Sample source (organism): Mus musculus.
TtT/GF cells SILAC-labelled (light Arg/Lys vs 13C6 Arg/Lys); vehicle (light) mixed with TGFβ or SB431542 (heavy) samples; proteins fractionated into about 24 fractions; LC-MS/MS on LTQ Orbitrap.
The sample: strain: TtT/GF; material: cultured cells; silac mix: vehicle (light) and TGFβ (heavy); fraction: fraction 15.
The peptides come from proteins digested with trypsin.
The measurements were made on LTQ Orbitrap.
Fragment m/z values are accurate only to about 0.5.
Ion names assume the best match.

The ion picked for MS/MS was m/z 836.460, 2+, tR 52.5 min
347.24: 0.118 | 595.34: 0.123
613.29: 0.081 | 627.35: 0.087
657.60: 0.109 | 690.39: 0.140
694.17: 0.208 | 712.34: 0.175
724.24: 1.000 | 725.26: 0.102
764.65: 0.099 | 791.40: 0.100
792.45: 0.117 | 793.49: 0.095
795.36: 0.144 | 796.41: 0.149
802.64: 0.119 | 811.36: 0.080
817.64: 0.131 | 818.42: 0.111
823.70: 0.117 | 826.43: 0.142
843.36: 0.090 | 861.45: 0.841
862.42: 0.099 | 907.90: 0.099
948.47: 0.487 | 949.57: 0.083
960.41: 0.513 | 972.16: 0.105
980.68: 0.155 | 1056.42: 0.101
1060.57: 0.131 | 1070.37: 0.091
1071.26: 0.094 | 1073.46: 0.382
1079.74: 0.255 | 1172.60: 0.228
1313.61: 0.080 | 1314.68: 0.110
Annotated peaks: y8 724.24 | y9 +H 861.45 | y10 +V 960.41 | y11 +L 1073.46 | y12 +V 1172.60 | b7 712.34 | b8 +V 811.36 | b9 +H 948.47 | y9-H2O 843.36 | y7 or y13-H2O^2 627.35 | y8 M+1 725.26 | y9 M+1 862.42 | b9 M+1 949.57
Candidate sequences:
* VTAEVVLVHPGGGSTSR[+6.0201] - 0.90
Formula: C65[13C]6H120N22O24 | Calculated mass: 1670.9047 Da | Intensity explained: 56% | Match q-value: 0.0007 | Species: Mus musculus | Neutral mass: 1670.905 Da | Residues the ladder does not order: V1-V5, P10-R17